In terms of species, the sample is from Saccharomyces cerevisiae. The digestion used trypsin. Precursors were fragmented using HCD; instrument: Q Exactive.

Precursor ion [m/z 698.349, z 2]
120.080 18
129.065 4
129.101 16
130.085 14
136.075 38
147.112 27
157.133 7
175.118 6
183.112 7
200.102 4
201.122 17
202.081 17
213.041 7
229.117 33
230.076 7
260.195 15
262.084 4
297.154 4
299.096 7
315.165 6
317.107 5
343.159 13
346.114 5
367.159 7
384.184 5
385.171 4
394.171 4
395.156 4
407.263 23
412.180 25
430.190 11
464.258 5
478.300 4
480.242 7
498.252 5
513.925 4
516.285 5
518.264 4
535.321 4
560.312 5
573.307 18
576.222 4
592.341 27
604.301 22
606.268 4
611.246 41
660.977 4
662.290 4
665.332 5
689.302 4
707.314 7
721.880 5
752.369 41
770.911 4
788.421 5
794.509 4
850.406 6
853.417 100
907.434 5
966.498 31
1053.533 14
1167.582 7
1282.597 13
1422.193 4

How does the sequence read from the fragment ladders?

The precursor m/z of 698.349 at charge 2+ translates to a neutral mass of 1394.683 Da.

y series (read from the C-terminus; start 19.018, water plus a proton):
y1 147.112: +128.094 = K
y2 260.195: +113.083 = L/I
y3 407.263: +147.068 = F
y4 478.300: +71.037 = A
y5 535.321: +57.021 = G
y6 592.341: +57.020 = G
y7 752.369: +160.028 = C(+57.02)
y8 853.417: +101.048 = T
y9 966.498: +113.081 = L/I
y10 1053.533: +87.035 = S
y11 1167.582: +114.049 = N
y12 1282.597: +115.015 = D
Last y ion to whole peptide (MH+): 113.09 = L/I

b series, read from the N-terminus, beginning at a proton (1.007):
b2 229.117: +228.110 = a gap that could be D + L/I, or E + V, or M + P
b3 343.159: +114.042 = N
b4 430.190: +87.031 = S

The matched sequence, LDNSLTC(+57.02)GGAFIK, has a theoretical mass of 1394.686 Da. These steps cannot tell L from I.

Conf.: confident
Interpreted peaks: 120.080 Imm-F | 129.065 int. GA | 129.101 y1-18 | 130.085 y1-17 | 147.112 y1 | 201.122 a2 | 202.081 int. NS | 229.117 b2 | 230.076 int. DN | 260.195 y2 | 262.084 int. TC(+57.02) | 299.096 int. DNS-18 | 315.165 a3 | 317.107 int. DNS | 343.159 b3 | 346.114 int. C(+57.02)GGA | 407.263 y3 | 412.180 b4-18 | 430.190 b4 | 478.300 y4 | 518.264 y10-18^2 | 535.321 y5 | 592.341 y6 | 752.369 y7 | 853.417 y8 | 966.498 y9 | 1053.533 y10 | 1167.582 y11 | 1282.597 y12